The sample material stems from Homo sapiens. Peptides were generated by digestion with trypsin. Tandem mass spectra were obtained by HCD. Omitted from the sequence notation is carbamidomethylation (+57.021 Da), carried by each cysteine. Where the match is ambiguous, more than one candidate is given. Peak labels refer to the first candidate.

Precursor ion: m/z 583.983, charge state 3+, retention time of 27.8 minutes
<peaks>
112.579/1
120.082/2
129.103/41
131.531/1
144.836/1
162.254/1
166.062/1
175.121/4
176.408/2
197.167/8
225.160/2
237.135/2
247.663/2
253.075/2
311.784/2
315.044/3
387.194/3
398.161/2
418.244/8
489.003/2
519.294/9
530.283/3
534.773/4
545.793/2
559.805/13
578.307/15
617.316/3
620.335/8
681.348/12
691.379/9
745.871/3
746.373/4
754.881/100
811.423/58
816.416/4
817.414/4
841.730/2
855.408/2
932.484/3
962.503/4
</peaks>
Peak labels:
754.881  y14^2
811.423  y15^2
578.307  prec-NH3^3
559.805  y11^2
681.348  y13^2
519.294  y5
691.379  y7
418.244  y4
620.335  y6
962.503  y10
746.373  y14-NH3^2
175.121  y1
817.414  y9-NH3+i
816.416  y9-NH3
530.283  b9^2
617.316  y12^2
745.871  y14-H2O^2
120.082  Imm-F
225.160  b2-NH3
ID: KIFQDREAAATTGVSR
Conf.: very high, 99%
Modifications: none; Chemical formula: C74H124N24O25; Monoisotopic mass: 1748.9169 Da; Source protein: Growth/differentiation factor 3 (GDF3, Q9NR23); Species: Homo sapiens; Precursor neutral mass: 1748.927 Da; Order taken from the database: E7-A9, G13-S15